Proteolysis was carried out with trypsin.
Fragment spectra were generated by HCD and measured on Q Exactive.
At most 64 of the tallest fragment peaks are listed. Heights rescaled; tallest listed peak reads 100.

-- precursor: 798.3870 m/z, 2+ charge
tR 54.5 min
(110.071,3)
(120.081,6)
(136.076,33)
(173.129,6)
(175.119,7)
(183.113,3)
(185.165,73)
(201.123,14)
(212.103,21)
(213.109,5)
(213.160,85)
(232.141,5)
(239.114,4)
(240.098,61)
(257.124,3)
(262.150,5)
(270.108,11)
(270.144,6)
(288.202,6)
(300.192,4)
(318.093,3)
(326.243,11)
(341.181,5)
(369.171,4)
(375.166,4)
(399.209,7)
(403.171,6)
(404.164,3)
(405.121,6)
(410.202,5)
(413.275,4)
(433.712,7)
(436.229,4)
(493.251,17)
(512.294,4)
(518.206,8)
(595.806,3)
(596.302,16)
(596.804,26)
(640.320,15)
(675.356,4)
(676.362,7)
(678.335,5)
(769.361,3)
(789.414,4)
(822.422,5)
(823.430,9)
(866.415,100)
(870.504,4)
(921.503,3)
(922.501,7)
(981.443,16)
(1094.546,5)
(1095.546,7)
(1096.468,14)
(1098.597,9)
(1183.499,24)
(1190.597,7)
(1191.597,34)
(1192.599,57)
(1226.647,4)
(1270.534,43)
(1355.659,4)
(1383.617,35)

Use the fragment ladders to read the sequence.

Precursor neutral mass is 1594.759 Da (m/z 798.3870, charge state 2+).

Reading the y ions from the C-terminus, with water plus a proton (19.018) as the start:
y1 175.119: +156.101 = R
y2 232.141: +57.022 = G
y4 436.229: +204.088 = possibly F + G
y5 493.251: +57.022 = G
y6 640.320: +147.069 = F
y7 769.361: +129.041 = E
y8 866.415: +97.054 = P
y9 981.443: +115.028 = D
y10 1096.468: +115.025 = D
y11 1183.499: +87.031 = S
y12 1270.534: +87.035 = S
y13 1383.617: +113.083 = L/I
Gap from the last y ion to MH+: 212.15 = possibly L/I + V

Series: b; read from: N-terminus; start: a proton (1.007):
b2 213.160: +212.153 = possibly L/I + V
b3 326.243: +113.083 = L/I
b4 413.275: +87.032 = S

From these steps alone: <gap 212.153>LSSDDPEFG<gap 204.088>GR. Each L may be isoleucine.

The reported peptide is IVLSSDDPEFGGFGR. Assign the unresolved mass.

Gap 212.153 -> IV (212.152)
Gap 204.088 -> GF (204.090)
The peptide's calculated mass is 1594.763 Da.

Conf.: 99%
Annotated peaks: 175.119 y1 | 232.141 y2 | 436.229 y4 | 493.251 y5 | 640.320 y6 | 769.361 y7 | 866.415 y8 | 433.712 y8^2 | 981.443 y9 | 1096.468 y10 | 1183.499 y11 | 1270.534 y12 | 1383.617 y13 | 213.160 b2 | 326.243 b3 | 413.275 b4 | 185.165 a2 | 173.129 internal LS-28 | 183.113 internal LS-18 | 201.123 internal LS | 300.192 internal VLS | 318.093 internal SDD | 120.081 imm(F)